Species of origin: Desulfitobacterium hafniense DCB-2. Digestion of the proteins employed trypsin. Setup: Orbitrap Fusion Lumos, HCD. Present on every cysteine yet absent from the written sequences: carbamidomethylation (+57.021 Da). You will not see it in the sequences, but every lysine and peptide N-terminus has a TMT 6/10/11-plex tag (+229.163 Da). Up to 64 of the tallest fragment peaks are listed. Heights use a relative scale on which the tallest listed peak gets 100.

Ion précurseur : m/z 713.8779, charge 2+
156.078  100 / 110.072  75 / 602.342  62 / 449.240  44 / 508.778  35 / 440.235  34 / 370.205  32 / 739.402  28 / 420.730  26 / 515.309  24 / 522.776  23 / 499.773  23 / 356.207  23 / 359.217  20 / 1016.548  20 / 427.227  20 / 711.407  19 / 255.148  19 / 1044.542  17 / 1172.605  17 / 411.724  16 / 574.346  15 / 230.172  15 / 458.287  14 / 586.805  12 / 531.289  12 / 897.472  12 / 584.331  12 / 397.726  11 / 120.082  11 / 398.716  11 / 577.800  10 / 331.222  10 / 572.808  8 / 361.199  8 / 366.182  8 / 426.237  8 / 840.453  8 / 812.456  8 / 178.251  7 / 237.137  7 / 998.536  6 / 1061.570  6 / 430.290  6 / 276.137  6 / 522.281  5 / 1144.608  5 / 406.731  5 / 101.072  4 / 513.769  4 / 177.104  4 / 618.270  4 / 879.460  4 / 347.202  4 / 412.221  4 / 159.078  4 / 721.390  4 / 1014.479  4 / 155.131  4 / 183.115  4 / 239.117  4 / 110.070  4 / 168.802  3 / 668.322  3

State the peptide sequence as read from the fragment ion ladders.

With a charge of 2+, the precursor at m/z 713.8779 amounts to 1425.741 Da as a neutral molecule.

In the b series, reading runs from the N-terminus and begins at a proton (1.007):
b1 359.217: +358.210 = E with the terminal +229.16
b2 458.287: +99.070 = V
b3 515.309: +57.022 = G
b4 602.342: +87.033 = S
b5 739.402: +137.060 = H
b6 840.453: +101.051 = T
b7 897.472: +57.019 = G
b8 1044.542: +147.070 = F
b9 1172.605: +128.063 = Q
The last b ion falls 236.13 short of MH+ minus water, which corresponds to a gap that fits H + V (order open)

That gives EVGSHTGFQ<236.13>; these steps do not settle the rest.

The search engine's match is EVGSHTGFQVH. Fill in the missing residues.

236.13: VH, 236.127 by calculation
Total: 1425.720 Da calculated, 1425.741 Da from the precursor.

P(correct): 0.99
Peak labels:
y1+ 156.08
immonium H 110.07
b4+ 602.34
b7++ 449.24
b7-H2O++ 440.24
b5++ 370.21
b5+ 739.40
b6++ 420.73
b3+ 515.31
b8++ 522.78
b1+ 359.22
a8+ 1016.55
a5+ 711.41
y2+ 255.15
b8+ 1044.54
b9+ 1172.61
b6-H2O++ 411.72
a4+ 574.35
intact tag 230.17
b2+ 458.29
b9++ 586.81
b7+ 897.47
b4-H2O+ 584.33
immonium F 120.08
b9-H2O++ 577.80
a1+ 331.22
b5-H2O++ 361.20
y3-NH3+ 366.18
b6+ 840.45
a6+ 812.46
y2-H2O+ 237.14
a2+ 430.29
int FQ 276.14
a9+ 1144.61
immonium Q 101.07
b8-H2O++ 513.77
b7-H2O+ 879.46
int TG 159.08
b5-H2O+ 721.39
int HT 239.12